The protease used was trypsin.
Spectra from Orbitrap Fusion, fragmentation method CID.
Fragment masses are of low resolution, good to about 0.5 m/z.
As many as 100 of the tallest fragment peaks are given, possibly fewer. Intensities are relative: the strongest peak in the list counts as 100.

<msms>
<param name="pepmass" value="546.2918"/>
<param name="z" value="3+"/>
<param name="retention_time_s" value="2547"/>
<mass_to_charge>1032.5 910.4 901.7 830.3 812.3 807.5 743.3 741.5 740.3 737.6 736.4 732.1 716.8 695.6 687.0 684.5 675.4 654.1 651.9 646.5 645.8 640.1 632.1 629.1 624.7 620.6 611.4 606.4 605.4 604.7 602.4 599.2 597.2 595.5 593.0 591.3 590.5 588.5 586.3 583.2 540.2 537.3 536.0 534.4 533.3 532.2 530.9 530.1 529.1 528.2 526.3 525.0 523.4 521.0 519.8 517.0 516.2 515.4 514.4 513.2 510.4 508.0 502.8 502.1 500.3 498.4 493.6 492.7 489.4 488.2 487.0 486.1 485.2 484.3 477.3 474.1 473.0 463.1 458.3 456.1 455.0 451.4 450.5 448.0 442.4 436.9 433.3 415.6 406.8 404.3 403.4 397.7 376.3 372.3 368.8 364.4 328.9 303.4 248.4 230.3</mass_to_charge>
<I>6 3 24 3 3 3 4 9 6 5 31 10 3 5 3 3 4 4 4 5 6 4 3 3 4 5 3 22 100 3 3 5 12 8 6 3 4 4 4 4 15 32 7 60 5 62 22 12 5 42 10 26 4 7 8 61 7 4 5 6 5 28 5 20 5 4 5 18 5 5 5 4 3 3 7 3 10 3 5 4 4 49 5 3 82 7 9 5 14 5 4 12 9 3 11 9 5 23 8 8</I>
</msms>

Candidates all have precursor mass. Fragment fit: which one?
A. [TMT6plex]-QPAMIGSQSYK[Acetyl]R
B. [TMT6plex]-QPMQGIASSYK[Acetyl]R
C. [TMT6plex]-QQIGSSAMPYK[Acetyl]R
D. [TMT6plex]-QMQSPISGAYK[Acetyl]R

C, i.e. [TMT6plex]-QQIGSSAMPYK[Acetyl]R.

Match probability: 95%
Peak identities: 605.4 y4, 303.4 y4²⁺, 736.4 y5, 368.8 y5²⁺, 807.5 y6, 519.8 y9²⁺, 901.7 b7, 451.4 b7²⁺, 1032.5 b8, 517.0 b8²⁺, 732.1 b11²⁺, 406.8 b6-H2O²⁺, 442.4 b7-H2O²⁺, 458.3 a2, 508.0 b8-H2O²⁺ or y3, 606.4 y4 iso1, 737.6 y5 iso1